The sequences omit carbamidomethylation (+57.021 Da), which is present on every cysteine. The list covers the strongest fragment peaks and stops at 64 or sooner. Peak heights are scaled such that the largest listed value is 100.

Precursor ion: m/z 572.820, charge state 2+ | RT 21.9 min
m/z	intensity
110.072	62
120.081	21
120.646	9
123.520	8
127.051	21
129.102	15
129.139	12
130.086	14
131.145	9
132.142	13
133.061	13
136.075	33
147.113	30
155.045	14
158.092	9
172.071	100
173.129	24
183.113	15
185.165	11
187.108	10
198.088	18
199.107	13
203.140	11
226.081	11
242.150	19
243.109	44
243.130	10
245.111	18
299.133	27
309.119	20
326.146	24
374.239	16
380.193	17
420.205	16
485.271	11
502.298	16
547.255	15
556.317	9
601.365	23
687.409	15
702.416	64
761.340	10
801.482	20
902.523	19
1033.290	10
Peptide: GNATVTVQNLK 99%
Modifications: none
Elemental formula: C48H85N15O17
Monoisotopic mass: 1143.6248 Da
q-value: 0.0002
Precursor neutral mass: 1143.625 Da
Stretches of unproven order: G1-N2, N9-L10
Ion assignments:
- 129.102: y1-H2O
- 130.086: y1-NH3
- 147.113: y1
- 155.045: b2-NH3
- 172.071: b2
- 226.081: b3-NH3
- 243.109: b3
- 326.146: b4-H2O
- 374.239: y3
- 485.271: y4-NH3
- 502.298: y4
- 601.365: y5
- 702.416: y6
- 801.482: y7
- 902.523: y8

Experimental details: Protease: trypsin. MS instrument: Q Exactive HF | fragmentation: HCD.